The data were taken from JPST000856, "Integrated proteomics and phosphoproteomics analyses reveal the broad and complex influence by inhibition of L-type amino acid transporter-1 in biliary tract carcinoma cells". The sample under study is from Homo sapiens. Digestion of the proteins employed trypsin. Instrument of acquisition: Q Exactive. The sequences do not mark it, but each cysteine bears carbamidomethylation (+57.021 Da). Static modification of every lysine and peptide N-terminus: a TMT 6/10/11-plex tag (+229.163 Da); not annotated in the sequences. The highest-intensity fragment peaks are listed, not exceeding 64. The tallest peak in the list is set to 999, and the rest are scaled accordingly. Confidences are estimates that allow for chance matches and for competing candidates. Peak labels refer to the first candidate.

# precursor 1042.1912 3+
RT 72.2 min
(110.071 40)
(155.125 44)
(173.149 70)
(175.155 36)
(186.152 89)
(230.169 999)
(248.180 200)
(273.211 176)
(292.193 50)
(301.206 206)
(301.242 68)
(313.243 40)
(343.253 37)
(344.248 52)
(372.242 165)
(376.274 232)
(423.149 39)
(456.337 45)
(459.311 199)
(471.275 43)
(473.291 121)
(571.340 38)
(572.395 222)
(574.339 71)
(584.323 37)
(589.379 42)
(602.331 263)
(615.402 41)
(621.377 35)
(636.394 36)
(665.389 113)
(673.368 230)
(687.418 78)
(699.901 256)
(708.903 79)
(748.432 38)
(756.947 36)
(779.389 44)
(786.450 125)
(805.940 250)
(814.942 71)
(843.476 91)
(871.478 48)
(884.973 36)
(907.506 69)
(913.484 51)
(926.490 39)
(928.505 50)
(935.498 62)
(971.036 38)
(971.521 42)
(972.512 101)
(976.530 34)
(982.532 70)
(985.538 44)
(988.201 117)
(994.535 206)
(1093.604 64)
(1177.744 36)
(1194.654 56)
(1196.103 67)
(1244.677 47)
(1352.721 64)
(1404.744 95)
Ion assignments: 376.274: y1+ +K | 636.394: y3+ +IM[+15.9949] | 301.206: b1+ +A | 372.242: b2+ +A | 473.291: b3+ +T | 602.331: b4+ +E | 673.368: b5+ +A | 786.450: b6+ +L | 843.476: b7+ +G | 972.512: b8+ +E | 665.389: b9++ +K | 459.311: y2-CH4SO+ | 572.395: y3-CH4SO+ | 687.418: y4-CH4SO+ | 907.506: y6-CH4SO+ | 994.535: y7-CH4SO+ | 1093.604: y8-CH4SO+ | 1194.654: y9-CH4SO+ | 1352.721: y11-CH4SO+ | 584.323: b4-H2O+ | 699.901: b10-H3PO4++ | 748.432: b11-H3PO4++ | 805.940: b12-H3PO4++ | 884.973: b14-H3PO4++ | 935.498: b15-H3PO4++ | 1196.103: b20-H3PO4++ | 273.211: a1+ | 344.248: a2+ | 574.339: a4+ | 423.149: int(SGYD) | 230.169: tag ion
Suggested sequence: AATEALGEKS[+79.9663]PDSATVSGYDIM[+15.9949]K (prob. 90%) or AATEALGEKSPDS[+79.9663]ATVSGYDIM[+15.9949]K (prob. 5%)
Localization is not certain.
Modified residues: phosphorylation on S10 and oxidation on M22
Share of listed intensity explained: 72%
Bonds covered: 11 of 22
Protein's organism: Homo sapiens
Order not shown by the fragments: S10-D20, I21-M22